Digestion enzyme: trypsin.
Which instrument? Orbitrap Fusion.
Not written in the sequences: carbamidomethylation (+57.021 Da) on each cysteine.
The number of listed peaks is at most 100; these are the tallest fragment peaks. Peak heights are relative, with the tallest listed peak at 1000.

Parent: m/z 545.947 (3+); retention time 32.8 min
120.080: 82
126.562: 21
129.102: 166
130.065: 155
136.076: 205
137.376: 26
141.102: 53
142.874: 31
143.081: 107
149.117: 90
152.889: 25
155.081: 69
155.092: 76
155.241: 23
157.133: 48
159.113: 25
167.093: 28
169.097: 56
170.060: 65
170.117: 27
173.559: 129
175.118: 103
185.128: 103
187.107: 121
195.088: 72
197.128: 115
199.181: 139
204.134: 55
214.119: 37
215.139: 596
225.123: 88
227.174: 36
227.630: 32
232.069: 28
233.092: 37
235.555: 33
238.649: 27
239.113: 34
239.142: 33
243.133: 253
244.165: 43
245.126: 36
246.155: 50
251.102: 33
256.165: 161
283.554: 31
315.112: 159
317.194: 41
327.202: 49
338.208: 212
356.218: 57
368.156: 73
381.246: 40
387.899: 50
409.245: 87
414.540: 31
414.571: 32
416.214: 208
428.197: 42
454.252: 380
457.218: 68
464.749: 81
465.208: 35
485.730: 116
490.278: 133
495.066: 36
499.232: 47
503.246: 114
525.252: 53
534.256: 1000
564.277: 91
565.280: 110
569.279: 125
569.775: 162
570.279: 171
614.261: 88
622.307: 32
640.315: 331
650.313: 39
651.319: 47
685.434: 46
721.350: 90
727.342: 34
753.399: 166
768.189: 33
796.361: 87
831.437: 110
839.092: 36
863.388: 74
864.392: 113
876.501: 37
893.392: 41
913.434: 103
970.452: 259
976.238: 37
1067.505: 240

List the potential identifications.
ELLAAAPGCLADHAAR
Match confidence: 0.99

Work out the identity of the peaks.
141.102 int(AP-28), 143.081 int(AA), 155.081 int(PG), 157.133 int(LA-28), 169.097 int(AP), 175.118 y1, 185.128 int(LA), 199.181 int(LL-28), 214.119 int(AAA), 215.139 a2, 225.123 b2-18, 227.174 int(LL), 227.630 y4(2+), 243.133 b2, 246.155 y2, 256.165 int(LAA), 315.112 int(PGC), 317.194 y3, 327.202 int(LAAA), 338.208 b3-18, 356.218 b3, 409.245 b4-18, 428.197 int(PGCL), 454.252 y4, 457.218 y8(2+), 485.730 y9(2+), 499.232 int(PGCLA), 525.252 y10-18(2+), 534.256 y10(2+), 569.279 y5, 569.775 y11(2+), 570.279 y11(2+) iso1, 614.261 int(PGCLAD), 622.307 y6-18, 640.315 y6, 651.319 b13-18(2+), 753.399 y7, 913.434 y8, 970.452 y9, 1067.505 y10